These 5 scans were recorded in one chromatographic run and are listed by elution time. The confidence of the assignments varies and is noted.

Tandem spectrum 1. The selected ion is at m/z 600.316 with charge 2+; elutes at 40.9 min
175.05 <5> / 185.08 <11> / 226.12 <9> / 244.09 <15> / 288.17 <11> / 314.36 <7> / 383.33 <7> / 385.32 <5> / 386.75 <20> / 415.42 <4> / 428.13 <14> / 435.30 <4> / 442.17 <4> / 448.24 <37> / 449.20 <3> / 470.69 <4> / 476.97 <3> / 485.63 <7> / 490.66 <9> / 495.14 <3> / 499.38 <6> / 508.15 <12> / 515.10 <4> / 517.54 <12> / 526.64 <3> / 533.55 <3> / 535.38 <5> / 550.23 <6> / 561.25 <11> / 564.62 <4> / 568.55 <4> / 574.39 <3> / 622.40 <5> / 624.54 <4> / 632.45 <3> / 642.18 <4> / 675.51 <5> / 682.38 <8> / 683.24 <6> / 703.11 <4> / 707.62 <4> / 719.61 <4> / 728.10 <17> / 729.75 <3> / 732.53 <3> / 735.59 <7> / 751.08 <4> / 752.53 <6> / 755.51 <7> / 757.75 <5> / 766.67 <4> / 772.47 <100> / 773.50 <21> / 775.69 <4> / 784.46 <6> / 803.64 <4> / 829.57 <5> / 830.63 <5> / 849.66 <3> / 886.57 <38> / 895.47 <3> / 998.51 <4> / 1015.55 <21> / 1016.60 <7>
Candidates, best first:
#1 AIENPNLC[Carbamidomethyl]LR, 99%
Monoisotopic mass: 1198.6128 Da | Share of listed intensity explained: 59% | Backbone bonds with an ion: 8 of 9
Annotated peaks:
175.05 <5> "y1" / 185.08 <11> "b2" / 226.12 <9> "unassigned" / 244.09 <15> "unassigned" / 288.17 <11> "y2" / 314.36 <7> "b3" / 383.33 <7> "unassigned" / 385.32 <5> "unassigned" / 386.75 <20> "y6^2" / 415.42 <4> "unassigned" / 428.13 <14> "b4" / 435.30 <4> "unassigned" / 442.17 <4> "unassigned" / 448.24 <37> "y3" / 449.20 <3> "y3 iso1" / 470.69 <4> "unassigned" / 476.97 <3> "unassigned" / 485.63 <7> "unassigned" / 490.66 <9> "unassigned" / 495.14 <3> "unassigned" / 499.38 <6> "unassigned" / 508.15 <12> "b5-NH3 or y8^2" / 515.10 <4> "unassigned" / 517.54 <12> "unassigned" / 526.64 <3> "unassigned" / 533.55 <3> "unassigned" / 535.38 <5> "unassigned" / 550.23 <6> "unassigned" / 561.25 <11> "y4" / 564.62 <4> "unassigned" / 568.55 <4> "unassigned" / 574.39 <3> "unassigned" / 622.40 <5> "b6-NH3" / 624.54 <4> "unassigned" / 632.45 <3> "unassigned" / 642.18 <4> "unassigned" / 675.51 <5> "y5" / 682.38 <8> "unassigned" / 683.24 <6> "unassigned" / 703.11 <4> "unassigned" / 707.62 <4> "unassigned" / 719.61 <4> "unassigned" / 728.10 <17> "unassigned" / 729.75 <3> "unassigned" / 732.53 <3> "unassigned" / 735.59 <7> "unassigned" / 751.08 <4> "unassigned" / 752.53 <6> "b7" / 755.51 <7> "unassigned" / 757.75 <5> "unassigned" / 766.67 <4> "unassigned" / 772.47 <100> "y6" / 773.50 <21> "y6 iso1" / 775.69 <4> "unassigned" / 784.46 <6> "unassigned" / 803.64 <4> "unassigned" / 829.57 <5> "unassigned" / 830.63 <5> "unassigned" / 849.66 <3> "unassigned" / 886.57 <38> "y7" / 895.47 <3> "b8-NH3" / 998.51 <4> "y8-NH3" / 1015.55 <21> "y8" / 1016.60 <7> "y8 iso1"

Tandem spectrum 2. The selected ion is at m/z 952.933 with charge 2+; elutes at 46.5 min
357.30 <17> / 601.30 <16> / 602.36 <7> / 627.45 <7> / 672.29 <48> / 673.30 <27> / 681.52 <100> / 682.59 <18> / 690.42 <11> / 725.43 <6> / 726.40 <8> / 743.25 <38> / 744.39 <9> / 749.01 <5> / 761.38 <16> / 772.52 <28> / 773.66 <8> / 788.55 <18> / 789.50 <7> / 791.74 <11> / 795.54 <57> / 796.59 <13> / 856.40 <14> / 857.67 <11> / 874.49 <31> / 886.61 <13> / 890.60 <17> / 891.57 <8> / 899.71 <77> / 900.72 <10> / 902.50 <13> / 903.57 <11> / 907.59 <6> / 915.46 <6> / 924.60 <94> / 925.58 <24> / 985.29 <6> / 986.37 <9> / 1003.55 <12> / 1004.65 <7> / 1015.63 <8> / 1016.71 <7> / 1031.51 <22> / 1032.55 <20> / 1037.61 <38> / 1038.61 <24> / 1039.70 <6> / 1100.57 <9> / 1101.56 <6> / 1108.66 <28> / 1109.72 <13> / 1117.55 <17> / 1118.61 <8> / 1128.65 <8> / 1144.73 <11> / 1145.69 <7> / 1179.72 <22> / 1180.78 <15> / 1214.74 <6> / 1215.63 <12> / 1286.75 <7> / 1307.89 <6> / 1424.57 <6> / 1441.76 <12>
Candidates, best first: not identified

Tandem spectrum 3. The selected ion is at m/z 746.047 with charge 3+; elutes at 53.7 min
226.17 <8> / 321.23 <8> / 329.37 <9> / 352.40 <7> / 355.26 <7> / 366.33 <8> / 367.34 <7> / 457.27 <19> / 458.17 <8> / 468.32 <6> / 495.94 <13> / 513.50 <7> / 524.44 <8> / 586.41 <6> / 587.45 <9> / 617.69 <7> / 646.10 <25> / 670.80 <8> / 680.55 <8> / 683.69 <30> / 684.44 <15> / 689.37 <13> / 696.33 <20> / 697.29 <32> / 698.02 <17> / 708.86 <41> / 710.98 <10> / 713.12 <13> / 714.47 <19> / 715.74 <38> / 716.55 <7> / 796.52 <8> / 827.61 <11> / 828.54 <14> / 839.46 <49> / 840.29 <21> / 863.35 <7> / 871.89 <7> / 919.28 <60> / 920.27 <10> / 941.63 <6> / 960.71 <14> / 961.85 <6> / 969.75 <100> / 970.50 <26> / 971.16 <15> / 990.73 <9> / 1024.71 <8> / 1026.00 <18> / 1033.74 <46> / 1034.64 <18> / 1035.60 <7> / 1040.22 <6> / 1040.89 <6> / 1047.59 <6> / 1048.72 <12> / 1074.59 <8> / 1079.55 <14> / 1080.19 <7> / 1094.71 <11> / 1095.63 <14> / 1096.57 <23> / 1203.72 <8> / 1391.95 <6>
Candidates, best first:
#1 APQTC[Carbamidomethyl]WVTGWGYLKEKGPR at M+2, 99%
Monoisotopic mass: 2233.1102 Da | Share of listed intensity explained: 40% | Backbone bonds with an ion: 13 of 18
Annotated peaks:
226.17 <8> "unassigned" / 321.23 <8> "unassigned" / 329.37 <9> "y3" / 352.40 <7> "unassigned" / 355.26 <7> "unassigned" / 366.33 <8> "unassigned" / 367.34 <7> "unassigned" / 457.27 <19> "y4" / 458.17 <8> "y4 iso1" / 468.32 <6> "unassigned" / 495.94 <13> "y8^2" / 513.50 <7> "unassigned" / 524.44 <8> "y9^2" / 586.41 <6> "y5" / 587.45 <9> "unassigned" / 617.69 <7> "y10^2" / 646.10 <25> "y11^2" / 670.80 <8> "unassigned" / 680.55 <8> "unassigned" / 683.69 <30> "unassigned" / 684.44 <15> "unassigned" / 689.37 <13> "y17^3" / 696.33 <20> "y12^2 or y6-H2O" / 697.29 <32> "unassigned" / 698.02 <17> "unassigned" / 708.86 <41> "unassigned" / 710.98 <10> "unassigned" / 713.12 <13> "unassigned" / 714.47 <19> "y6" / 715.74 <38> "unassigned" / 716.55 <7> "unassigned" / 796.52 <8> "unassigned" / 827.61 <11> "y7" / 828.54 <14> "unassigned" / 839.46 <49> "unassigned" / 840.29 <21> "unassigned" / 863.35 <7> "unassigned" / 871.89 <7> "unassigned" / 919.28 <60> "y15^2" / 920.27 <10> "unassigned" / 941.63 <6> "unassigned" / 960.71 <14> "y16-H2O^2" / 961.85 <6> "unassigned" / 969.75 <100> "y16^2" / 970.50 <26> "unassigned" / 971.16 <15> "unassigned" / 990.73 <9> "y8" / 1024.71 <8> "y17-H2O^2" / 1026.00 <18> "unassigned" / 1033.74 <46> "y17^2" / 1034.64 <18> "unassigned" / 1035.60 <7> "unassigned" / 1040.22 <6> "unassigned" / 1040.89 <6> "unassigned" / 1047.59 <6> "y9" / 1048.72 <12> "unassigned" / 1074.59 <8> "unassigned" / 1079.55 <14> "unassigned" / 1080.19 <7> "unassigned" / 1094.71 <11> "unassigned" / 1095.63 <14> "unassigned" / 1096.57 <23> "unassigned" / 1203.72 <8> "unassigned" / 1391.95 <6> "y12"

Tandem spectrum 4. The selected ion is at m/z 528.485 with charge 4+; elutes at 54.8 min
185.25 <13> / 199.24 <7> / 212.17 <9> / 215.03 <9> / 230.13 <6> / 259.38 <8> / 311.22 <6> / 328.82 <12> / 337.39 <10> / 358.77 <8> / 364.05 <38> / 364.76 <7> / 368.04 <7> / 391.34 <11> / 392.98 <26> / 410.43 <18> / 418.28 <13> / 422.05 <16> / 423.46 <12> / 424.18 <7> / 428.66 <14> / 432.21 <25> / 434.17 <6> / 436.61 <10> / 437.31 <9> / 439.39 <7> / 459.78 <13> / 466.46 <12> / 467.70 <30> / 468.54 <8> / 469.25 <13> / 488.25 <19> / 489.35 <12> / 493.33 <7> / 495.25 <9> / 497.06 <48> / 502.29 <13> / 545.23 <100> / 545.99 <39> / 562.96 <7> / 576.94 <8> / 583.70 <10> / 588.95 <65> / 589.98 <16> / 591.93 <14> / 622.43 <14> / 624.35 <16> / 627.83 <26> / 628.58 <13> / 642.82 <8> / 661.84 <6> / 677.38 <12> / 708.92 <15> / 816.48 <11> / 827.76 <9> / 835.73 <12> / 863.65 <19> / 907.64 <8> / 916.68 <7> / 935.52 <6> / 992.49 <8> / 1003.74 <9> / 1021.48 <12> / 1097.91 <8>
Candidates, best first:
#1 DNFHYWASPEGSLHFM[Oxidation]R at M+1, 95%
Monoisotopic mass: 2108.9163 Da | Share of listed intensity explained: 39% | Backbone bonds with an ion: 6 of 16
Annotated peaks:
185.25 <13> "unassigned" / 199.24 <7> "unassigned" / 212.17 <9> "b2-H2O" / 215.03 <9> "unassigned" / 230.13 <6> "b2" / 259.38 <8> "unassigned" / 311.22 <6> "unassigned" / 328.82 <12> "unassigned" / 337.39 <10> "unassigned" / 358.77 <8> "unassigned" / 364.05 <38> "y9^3" / 364.76 <7> "unassigned" / 368.04 <7> "unassigned" / 391.34 <11> "unassigned" / 392.98 <26> "unassigned" / 410.43 <18> "unassigned" / 418.28 <13> "unassigned" / 422.05 <16> "unassigned" / 423.46 <12> "unassigned" / 424.18 <7> "unassigned" / 428.66 <14> "unassigned" / 432.21 <25> "unassigned" / 434.17 <6> "unassigned" / 436.61 <10> "unassigned" / 437.31 <9> "unassigned" / 439.39 <7> "unassigned" / 459.78 <13> "unassigned" / 466.46 <12> "unassigned" / 467.70 <30> "b7^2" / 468.54 <8> "unassigned" / 469.25 <13> "y3" / 488.25 <19> "unassigned" / 489.35 <12> "unassigned" / 493.33 <7> "unassigned" / 495.25 <9> "unassigned" / 497.06 <48> "y8^2" / 502.29 <13> "unassigned" / 545.23 <100> "y9^2" / 545.99 <39> "unassigned" / 562.96 <7> "unassigned" / 576.94 <8> "unassigned" / 583.70 <10> "unassigned" / 588.95 <65> "y10^2" / 589.98 <16> "unassigned" / 591.93 <14> "unassigned" / 622.43 <14> "unassigned" / 624.35 <16> "b10^2 or y11^2" / 627.83 <26> "unassigned" / 628.58 <13> "unassigned" / 642.82 <8> "unassigned" / 661.84 <6> "unassigned" / 677.38 <12> "b5" / 708.92 <15> "unassigned" / 816.48 <11> "unassigned" / 827.76 <9> "unassigned" / 835.73 <12> "unassigned" / 863.65 <19> "y7 or b6" / 907.64 <8> "unassigned" / 916.68 <7> "b7-H2O" / 935.52 <6> "unassigned" / 992.49 <8> "y8" / 1003.74 <9> "unassigned" / 1021.48 <12> "b8" / 1097.91 <8> "unassigned"

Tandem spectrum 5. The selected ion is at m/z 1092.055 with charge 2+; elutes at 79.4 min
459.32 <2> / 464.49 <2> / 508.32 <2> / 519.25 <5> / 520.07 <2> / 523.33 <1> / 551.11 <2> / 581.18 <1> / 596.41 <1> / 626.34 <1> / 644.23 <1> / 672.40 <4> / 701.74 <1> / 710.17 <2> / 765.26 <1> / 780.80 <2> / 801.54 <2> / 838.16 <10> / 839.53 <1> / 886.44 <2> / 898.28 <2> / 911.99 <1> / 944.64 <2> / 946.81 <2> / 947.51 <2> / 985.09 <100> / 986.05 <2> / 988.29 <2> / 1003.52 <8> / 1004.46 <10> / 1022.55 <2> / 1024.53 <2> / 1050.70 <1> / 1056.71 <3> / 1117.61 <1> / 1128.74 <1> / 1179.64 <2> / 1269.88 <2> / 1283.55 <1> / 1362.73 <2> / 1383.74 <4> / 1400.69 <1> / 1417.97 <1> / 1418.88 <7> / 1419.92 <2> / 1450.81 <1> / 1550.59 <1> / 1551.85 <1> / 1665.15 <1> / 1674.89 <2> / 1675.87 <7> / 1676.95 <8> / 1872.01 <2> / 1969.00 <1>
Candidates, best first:
#1 ITPPVPC[Carbamidomethyl]GPFIGPGC[Carbamidomethyl]LPQ[Deamidated]FK, 50%
Annotated peaks:
459.32 <2> "unassigned" / 464.49 <2> "unassigned" / 508.32 <2> "unassigned" / 519.25 <5> "unassigned" / 520.07 <2> "unassigned" / 523.33 <1> "unassigned" / 551.11 <2> "unassigned" / 581.18 <1> "unassigned" / 596.41 <1> "unassigned" / 626.34 <1> "unassigned" / 644.23 <1> "unassigned" / 672.40 <4> "unassigned" / 701.74 <1> "unassigned" / 710.17 <2> "unassigned" / 765.26 <1> "unassigned" / 780.80 <2> "unassigned" / 801.54 <2> "unassigned" / 838.16 <10> "y15^2" / 839.53 <1> "unassigned" / 886.44 <2> "unassigned" / 898.28 <2> "unassigned" / 911.99 <1> "unassigned" / 944.64 <2> "unassigned" / 946.81 <2> "unassigned" / 947.51 <2> "unassigned" / 985.09 <100> "y18^2" / 986.05 <2> "unassigned" / 988.29 <2> "unassigned" / 1003.52 <8> "unassigned" / 1004.46 <10> "y9" / 1022.55 <2> "unassigned" / 1024.53 <2> "unassigned" / 1050.70 <1> "unassigned" / 1056.71 <3> "unassigned" / 1117.61 <1> "unassigned" / 1128.74 <1> "unassigned" / 1179.64 <2> "b11" / 1269.88 <2> "unassigned" / 1283.55 <1> "unassigned" / 1362.73 <2> "unassigned" / 1383.74 <4> "unassigned" / 1400.69 <1> "unassigned" / 1417.97 <1> "unassigned" / 1418.88 <7> "y13" / 1419.92 <2> "y13 iso1" / 1450.81 <1> "unassigned" / 1550.59 <1> "unassigned" / 1551.85 <1> "unassigned" / 1665.15 <1> "unassigned" / 1674.89 <2> "unassigned" / 1675.87 <7> "y15" / 1676.95 <8> "y15 iso1" / 1872.01 <2> "unassigned" / 1969.00 <1> "unassigned"

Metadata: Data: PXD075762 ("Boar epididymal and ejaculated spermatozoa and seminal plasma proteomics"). In terms of species, the sample is from Sus scrofa domesticus. Sample conditions: strain: Pietrain; material: epididymal spermatozoa; health: mature fertile; fraction: gel band 15; extract: SDS extraction, SDS-PAGE in-gel tryptic digest. Proteins were cut into peptides with trypsin. Spectra were acquired by CID fragmentation; the instrument was LTQ Orbitrap Velos. MS2 resolution: low (0.5 m/z tolerance).